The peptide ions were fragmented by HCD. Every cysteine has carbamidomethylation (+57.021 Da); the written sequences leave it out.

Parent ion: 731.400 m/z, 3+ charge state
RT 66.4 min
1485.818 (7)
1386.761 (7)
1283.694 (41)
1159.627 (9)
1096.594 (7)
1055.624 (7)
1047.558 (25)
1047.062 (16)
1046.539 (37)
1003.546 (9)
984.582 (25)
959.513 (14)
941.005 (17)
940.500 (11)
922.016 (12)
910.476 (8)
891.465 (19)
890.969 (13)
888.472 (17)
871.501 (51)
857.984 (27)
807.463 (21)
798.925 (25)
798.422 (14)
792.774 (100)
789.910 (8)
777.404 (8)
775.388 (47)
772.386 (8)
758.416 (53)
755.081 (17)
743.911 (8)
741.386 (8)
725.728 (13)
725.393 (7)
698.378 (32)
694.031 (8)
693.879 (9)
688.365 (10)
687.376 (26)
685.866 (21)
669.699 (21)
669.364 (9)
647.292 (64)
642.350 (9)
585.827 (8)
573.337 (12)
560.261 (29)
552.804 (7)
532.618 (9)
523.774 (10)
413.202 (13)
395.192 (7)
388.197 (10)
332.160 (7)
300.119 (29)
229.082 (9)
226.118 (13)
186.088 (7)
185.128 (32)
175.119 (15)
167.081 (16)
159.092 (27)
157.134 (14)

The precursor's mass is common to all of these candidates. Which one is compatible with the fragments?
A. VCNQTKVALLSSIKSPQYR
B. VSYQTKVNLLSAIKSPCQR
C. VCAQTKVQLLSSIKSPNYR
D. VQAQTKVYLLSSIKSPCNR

Final answer: B, VSYQTKVNLLSAIKSPCQR.

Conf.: 0.99
Peak assignments:
mz,ion
175.119,y1
332.160,b3-18
388.197,y6^2
523.774,y9^2
560.261,y4
647.292,y5
669.364,y17^3
669.699,y17^3 iso1
693.879,y12^2
698.378,y18^3
725.393,p-18^3
725.728,p-17^3
775.388,y6
807.463,y14^2
857.984,y15^2
888.472,y7
922.016,y16^2
959.513,y8
1003.546,y17^2
1046.539,y9
1047.062,y18^2
1047.558,y18^2 iso1
1096.594,p^2
1159.627,y10
1386.761,y12
1485.818,y13